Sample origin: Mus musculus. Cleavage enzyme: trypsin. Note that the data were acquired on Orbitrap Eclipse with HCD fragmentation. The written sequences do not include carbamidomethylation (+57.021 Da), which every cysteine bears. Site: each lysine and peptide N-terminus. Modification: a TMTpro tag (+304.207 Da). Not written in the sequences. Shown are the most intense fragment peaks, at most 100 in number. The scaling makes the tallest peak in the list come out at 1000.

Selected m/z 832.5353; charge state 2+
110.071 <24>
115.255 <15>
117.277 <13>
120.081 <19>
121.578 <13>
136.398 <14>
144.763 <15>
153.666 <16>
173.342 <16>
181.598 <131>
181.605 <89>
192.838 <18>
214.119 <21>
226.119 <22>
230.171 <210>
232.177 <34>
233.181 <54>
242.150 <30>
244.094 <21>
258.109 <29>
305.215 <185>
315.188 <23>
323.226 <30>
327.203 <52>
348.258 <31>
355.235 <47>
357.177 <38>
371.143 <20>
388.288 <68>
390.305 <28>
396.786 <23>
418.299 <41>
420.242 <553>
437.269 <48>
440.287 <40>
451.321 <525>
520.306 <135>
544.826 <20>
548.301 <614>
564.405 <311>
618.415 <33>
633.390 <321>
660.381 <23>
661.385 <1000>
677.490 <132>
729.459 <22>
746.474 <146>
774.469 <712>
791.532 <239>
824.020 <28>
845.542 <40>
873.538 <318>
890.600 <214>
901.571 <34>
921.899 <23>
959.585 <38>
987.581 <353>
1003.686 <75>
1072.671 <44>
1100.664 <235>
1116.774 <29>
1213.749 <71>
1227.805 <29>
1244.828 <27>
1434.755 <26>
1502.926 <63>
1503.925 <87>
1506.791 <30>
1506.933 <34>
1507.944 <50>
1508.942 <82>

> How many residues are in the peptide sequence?
Number of residues: 9.

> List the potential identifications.
- DQLIVNLLK - very high, 99%

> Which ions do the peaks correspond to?
b3 at 661.385, b4 at 774.469, b2 at 548.301, b1 at 420.242, y1 at 451.321, b6 at 987.581, a3 at 633.390, b5 at 873.538, y2 at 564.405, y4 at 791.532, b7 at 1100.664, y5 at 890.600, tag ion at 305.215, a4 at 746.474, a2 at 520.306, y3 at 677.490, y6 at 1003.686, b8 at 1213.749, int IVN at 327.203, int QLI at 355.235, a7 at 1072.671, int LIVN at 440.287, a5 at 845.542, a6 at 959.585, int QL at 242.150, y7 at 1116.774, y8-NH3 at 1227.805, precursor-NH3++ at 824.020, y8 at 1244.828, int VN at 214.119

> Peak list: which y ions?
y1, y2, y3, y4, y5, y6, y7 and y8.

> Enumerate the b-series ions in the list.
b1, b2, b3, b4, b5, b6, b7 and b8.